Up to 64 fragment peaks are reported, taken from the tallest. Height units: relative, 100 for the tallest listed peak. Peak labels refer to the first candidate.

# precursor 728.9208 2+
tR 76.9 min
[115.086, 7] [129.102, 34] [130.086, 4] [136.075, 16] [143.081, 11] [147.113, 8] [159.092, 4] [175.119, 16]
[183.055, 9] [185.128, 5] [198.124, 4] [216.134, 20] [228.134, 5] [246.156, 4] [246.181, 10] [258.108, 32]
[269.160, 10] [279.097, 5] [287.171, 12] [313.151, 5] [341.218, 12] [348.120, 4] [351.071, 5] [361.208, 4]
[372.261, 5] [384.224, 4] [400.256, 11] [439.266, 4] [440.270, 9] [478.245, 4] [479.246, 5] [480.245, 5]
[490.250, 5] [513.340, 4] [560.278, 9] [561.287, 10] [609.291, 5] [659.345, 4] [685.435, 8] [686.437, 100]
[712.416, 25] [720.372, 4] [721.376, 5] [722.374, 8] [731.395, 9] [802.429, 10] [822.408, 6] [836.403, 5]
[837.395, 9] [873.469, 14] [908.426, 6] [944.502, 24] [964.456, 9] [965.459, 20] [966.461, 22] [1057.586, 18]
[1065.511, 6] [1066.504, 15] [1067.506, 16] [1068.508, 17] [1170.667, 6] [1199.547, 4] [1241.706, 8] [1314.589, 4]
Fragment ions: y1 +K 147.113, y2 +V 246.181, y3 +N[Deamidated] 361.208, y4 +E 490.250, y5 +A 561.287, y7 +GI 731.395, y8 +A 802.429, y9 +A 873.469, y10 +A 944.502, y11 +L 1057.586, y12 +I 1170.667, y13 +A 1241.706, b2 +SK 216.134, b3 +A 287.171, b4 +I 400.256, b5 +L 513.340, y1-18 129.102, y1-17 130.086, b2-18 198.124, b3-18 269.160, b10-17^2 440.270, a4 372.261
Putative peptide: SKAILAAAGIAEN[Deamidated]VK
Match confidence: 0.98
Other candidates: none
Formula: C64H113N17O21
Theoretical neutral mass: 1455.8297 Da
Intensity explained: 34%
Backbone bonds with an ion: 12 of 14
Observed mass: 1455.827 Da
Stretches of unproven order: S1-K2, G9-I10

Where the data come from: Proteolysis was carried out with trypsin. Fragmentation by HCD; spectra measured on Q Exactive HF.